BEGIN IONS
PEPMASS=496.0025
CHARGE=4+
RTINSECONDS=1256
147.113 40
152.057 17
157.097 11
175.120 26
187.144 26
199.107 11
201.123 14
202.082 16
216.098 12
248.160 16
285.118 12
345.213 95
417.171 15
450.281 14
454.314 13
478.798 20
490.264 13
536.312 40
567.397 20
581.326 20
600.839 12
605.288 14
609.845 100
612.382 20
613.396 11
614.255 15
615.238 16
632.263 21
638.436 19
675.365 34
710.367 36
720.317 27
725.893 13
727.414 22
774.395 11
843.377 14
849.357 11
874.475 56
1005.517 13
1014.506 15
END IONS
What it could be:
1. NSNTNTMFDIVRKDPTK [0.99]
PTMs: none
Cleavages seen: 10 of 16
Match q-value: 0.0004
Precursor neutral mass: 1979.981 Da
Residues whose order the peaks leave open: N1-S2, N3-T4, I10-D14
Annotation:
ion	m/z
y1 +K	147.113
y2 +T	248.160
y3 +P	345.213
y8^2	478.798
y9^2 +D	536.312
y10^2 +F	609.845
y11^2 +M	675.365
y12^2 +T	725.893
b2 +NS	202.082
b4 +NT	417.171
b6 +NT	632.263
y6-NH3	727.414
y10-H2O^2	600.839
y13-NH3^2	774.395
b6-H2O	614.255
b6-NH3	615.238
int. PT	199.107
int. NT	216.098

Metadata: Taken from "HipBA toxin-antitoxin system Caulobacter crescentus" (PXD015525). Species sampled: Caulobacter vibrioides NA1000. The sample: strain: NA1000; material: cells; genotype: wild type; time: exponential phase; medium: PYE; extract: SCX fraction, IMAC phosphopeptide enrichment. Digestion: trypsin. Spectra were recorded on Q Exactive using HCD fragmentation.